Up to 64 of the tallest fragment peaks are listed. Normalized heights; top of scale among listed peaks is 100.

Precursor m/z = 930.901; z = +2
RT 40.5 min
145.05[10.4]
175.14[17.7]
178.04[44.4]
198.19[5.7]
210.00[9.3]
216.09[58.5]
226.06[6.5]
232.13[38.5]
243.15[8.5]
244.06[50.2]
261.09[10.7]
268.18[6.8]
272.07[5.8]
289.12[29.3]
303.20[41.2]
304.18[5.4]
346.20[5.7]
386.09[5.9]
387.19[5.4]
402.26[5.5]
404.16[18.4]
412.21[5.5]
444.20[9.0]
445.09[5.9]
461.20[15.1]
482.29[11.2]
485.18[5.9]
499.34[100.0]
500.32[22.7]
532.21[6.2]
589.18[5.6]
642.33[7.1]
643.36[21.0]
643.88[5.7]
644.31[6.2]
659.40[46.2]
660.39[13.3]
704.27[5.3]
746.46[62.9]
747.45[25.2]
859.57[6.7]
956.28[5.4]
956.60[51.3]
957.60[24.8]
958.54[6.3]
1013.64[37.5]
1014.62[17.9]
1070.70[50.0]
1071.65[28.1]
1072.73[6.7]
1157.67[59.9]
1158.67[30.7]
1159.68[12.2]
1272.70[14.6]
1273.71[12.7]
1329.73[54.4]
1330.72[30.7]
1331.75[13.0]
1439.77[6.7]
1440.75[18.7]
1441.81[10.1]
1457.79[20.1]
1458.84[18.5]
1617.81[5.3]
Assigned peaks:
175.14  y1
232.13  y2
303.20  y3
402.26  y4
499.34  y5
659.40  y6
746.46  y7
859.57  y8
956.60  y9
1013.64  y10
1070.70  y11
1157.67  y12
1272.70  y13
1329.73  y14
1457.79  y15
1617.81  y16
244.06  b2
404.16  b3
532.21  b4
589.18  b5
704.27  b6
482.29  y5-NH3
642.33  y6-NH3
1439.77  y15-H2O
1440.75  y15-NH3
226.06  b2-H2O
386.09  b3-H2O
145.05  a1
216.09  a2
500.32  y5 isotope
660.39  y6 isotope
747.45  y7 isotope
957.60  y9 isotope
1014.62  y10 isotope
1071.65  y11 isotope
1158.67  y12 isotope
1273.71  y13 isotope
1330.72  y14 isotope
1441.81  y15-NH3 isotope
1458.84  y15 isotope
Best match: (cam)-DAC(cam)QGDSGGPLSC(cam)PVAGR, low, 45%; D(cam)AC(cam)QGDSGGPLSC(cam)PVAGR, very low, 25%
Too few site-determining ions to place the modification firmly.
Measured neutral mass: 1859.787 Da

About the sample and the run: Proteolytic enzyme: trypsin. Fragmented using HCD. Expect fragment mass errors of up to 0.5 m/z.